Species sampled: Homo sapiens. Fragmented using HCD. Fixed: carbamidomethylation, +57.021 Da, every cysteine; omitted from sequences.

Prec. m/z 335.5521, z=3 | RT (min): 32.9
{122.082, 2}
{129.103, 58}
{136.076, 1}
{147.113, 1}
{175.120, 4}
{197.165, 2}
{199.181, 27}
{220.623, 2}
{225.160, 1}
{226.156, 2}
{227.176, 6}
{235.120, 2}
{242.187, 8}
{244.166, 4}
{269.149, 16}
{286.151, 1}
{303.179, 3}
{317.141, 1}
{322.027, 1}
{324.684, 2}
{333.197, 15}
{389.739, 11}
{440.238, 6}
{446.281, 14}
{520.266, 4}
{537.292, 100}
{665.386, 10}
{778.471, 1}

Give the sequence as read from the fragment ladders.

Given a precursor m/z of 335.5521 and a charge of 3+, the neutral mass equals 1003.634 Da.

The y series goes from the C-terminus, and its starting value is water plus a proton (19.018):
y1 175.120: +156.102 = R
y2 303.179: +128.059 = Q
y3 440.238: +137.059 = H
y4 537.292: +97.054 = P
y5 665.386: +128.094 = K
y6 778.471: +113.085 = L/I
Delta (MH+ - last y): 226.17 = maybe L/I + L/I

From these steps alone: <gap 226.17>LKPHQR. L stands for leucine or isoleucine, which have the same mass.

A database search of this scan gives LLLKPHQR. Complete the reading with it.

The gap of 226.17 is LL, calculated 226.168.
Total: 1003.629 Da calculated, 1003.634 Da from the precursor.

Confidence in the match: 0.90
Lower-ranked matches: LLIKPHQR, 0.10
Interpreted peaks, taking the likeliest candidate: 175.120 y1, 199.181 a2, 220.623 y3²⁺, 226.156 int. KP, 227.176 b2, 235.120 int. PH, 242.187 int. LK, 269.149 y4²⁺, 286.151 y2-NH3, 303.179 y2, 324.684 y5-NH3²⁺, 333.197 y5²⁺, 389.739 y6²⁺, 440.238 y3, 446.281 y7²⁺, 520.266 y4-NH3, 537.292 y4, 665.386 y5, 778.471 y6